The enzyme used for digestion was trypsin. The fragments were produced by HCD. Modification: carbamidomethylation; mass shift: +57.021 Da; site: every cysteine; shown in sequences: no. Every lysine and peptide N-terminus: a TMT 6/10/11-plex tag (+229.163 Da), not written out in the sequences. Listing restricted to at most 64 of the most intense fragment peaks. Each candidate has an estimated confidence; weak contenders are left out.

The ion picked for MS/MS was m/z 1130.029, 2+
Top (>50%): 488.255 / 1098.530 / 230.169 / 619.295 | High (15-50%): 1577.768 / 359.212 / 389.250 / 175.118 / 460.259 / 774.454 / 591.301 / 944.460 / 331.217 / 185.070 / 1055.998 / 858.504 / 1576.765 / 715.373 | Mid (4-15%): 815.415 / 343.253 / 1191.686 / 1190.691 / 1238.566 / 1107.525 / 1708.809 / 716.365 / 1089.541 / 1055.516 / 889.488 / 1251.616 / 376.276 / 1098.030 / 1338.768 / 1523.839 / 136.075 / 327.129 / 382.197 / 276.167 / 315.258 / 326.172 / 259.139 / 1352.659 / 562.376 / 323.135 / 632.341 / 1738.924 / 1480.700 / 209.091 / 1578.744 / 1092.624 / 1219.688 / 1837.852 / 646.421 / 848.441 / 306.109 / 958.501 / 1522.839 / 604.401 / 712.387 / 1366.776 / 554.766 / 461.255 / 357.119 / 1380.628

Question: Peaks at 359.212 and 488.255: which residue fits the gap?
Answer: The gap equals 129.043 and corresponds to glutamate (E), which has a residue mass of 129.043.

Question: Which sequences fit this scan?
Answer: EEMPVEYMLEM[Oxidation]QDITR [0.98]

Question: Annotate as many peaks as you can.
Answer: y1 175.118, y2 276.167, y3 389.250, y5 632.341, b1 359.212, b2 488.255, b3 619.295, b5 815.415, b6 944.460, b7 1107.525, b8 1238.566, b10 1480.700, y2-17 259.139, y6-64 715.373, y13-64 1576.765, a1 331.217, a2 460.259, a3 591.301, precursor-64^2+ 1098.030, int PVE 326.172, Imm-Y 136.075, tag ion 230.169

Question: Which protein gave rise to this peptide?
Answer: Beta-hexosaminidase subunit alpha (Hexa, P29416, Mus musculus), residues 393 to 408.

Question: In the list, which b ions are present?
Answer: b1, b2, b3, b5, b6, b7, b8 and b10.

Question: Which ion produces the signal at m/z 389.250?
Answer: m/z: 389.250 | Ion: y3 | Description: the last 3 residues (ITR), charge 1+